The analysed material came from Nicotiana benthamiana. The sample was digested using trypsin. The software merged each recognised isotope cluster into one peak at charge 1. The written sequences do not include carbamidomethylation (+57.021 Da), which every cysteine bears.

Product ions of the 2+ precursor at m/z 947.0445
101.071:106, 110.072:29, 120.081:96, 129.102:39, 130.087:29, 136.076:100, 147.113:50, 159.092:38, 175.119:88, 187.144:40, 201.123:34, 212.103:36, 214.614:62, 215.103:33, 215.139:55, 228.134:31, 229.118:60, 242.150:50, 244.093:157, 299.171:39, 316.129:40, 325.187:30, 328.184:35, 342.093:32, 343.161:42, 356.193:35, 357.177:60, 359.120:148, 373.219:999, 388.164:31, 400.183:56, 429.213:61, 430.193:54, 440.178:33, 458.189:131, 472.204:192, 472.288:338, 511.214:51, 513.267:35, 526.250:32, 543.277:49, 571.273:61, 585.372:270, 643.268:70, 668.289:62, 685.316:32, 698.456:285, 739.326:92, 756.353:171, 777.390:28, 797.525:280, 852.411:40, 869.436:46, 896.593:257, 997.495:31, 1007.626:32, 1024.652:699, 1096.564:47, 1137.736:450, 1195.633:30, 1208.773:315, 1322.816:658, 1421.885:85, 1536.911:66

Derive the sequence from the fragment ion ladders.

Precursor (2+) at m/z 947.0445: neutral mass 1892.074 Da.

y series (read from the C-terminus; start 19.018, water plus a proton):
y1 175.119: +156.101 = R
y3 373.219: +198.100 = a gap, perhaps P + T
y4 472.288: +99.069 = V
y5 585.372: +113.084 = L/I
y6 698.456: +113.084 = L/I
y7 797.525: +99.069 = V
y8 896.593: +99.068 = V
y9 1024.652: +128.059 = Q
y10 1137.736: +113.084 = L/I
y11 1208.773: +71.037 = A
y12 1322.816: +114.043 = N
y13 1421.885: +99.069 = V
y14 1536.911: +115.026 = D
From the end of the y ladder to the whole peptide (MH+): 356.17 = an open gap

b series, N-terminal end first, starting from the mass of a proton (1.007):
b2 229.118: +228.111 = a gap, perhaps D + L/I, or E + V, or M + P
b3 357.177: +128.059 = Q
b4 472.204: +115.027 = D
b5 571.273: +99.069 = V
b6 685.316: +114.043 = N
b7 756.353: +71.037 = A
b8 869.436: +113.083 = L/I
b9 997.495: +128.059 = Q
b10 1096.564: +99.069 = V
b11 1195.633: +99.069 = V

What the steps support is [gap 228.111]QDVNALQVVLLV[gap 198.100]R; they leave the rest open. L is written for L/I.

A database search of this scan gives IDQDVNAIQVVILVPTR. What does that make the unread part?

ID accounts for the 228.111 gap (calc. 228.111).
PT accounts for the 198.100 gap (calc. 198.100).
Calculated mass 1892.073 Da; observed 1892.074 Da.

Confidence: 0.99
Fragment ions: 175.119 [y1], 373.219 [y3], 472.288 [y4], 585.372 [y5], 698.456 [y6], 797.525 [y7], 896.593 [y8], 1024.652 [y9], 1137.736 [y10], 1208.773 [y11], 1322.816 [y12], 1421.885 [y13], 1536.911 [y14], 229.118 [b2], 357.177 [b3], 472.204 [b4], 571.273 [b5], 685.316 [b6], 756.353 [b7], 869.436 [b8], 997.495 [b9], 1096.564 [b10], 1195.633 [b11], 356.193 [y3-NH3], 1007.626 [y9-NH3], 668.289 [b6-NH3], 739.326 [b7-NH3], 852.411 [b8-NH3], 201.123 [a2], 543.277 [a5], 215.103 [DV internal], 228.134 [QV internal], 242.150 [IQ internal], 244.093 [DQ internal], 299.171 [NAI internal], 343.161 [QDV internal], 359.120 [DQD internal], 400.183 [DVNA internal], 458.189 [DQDV internal], 101.071 [immonium Q]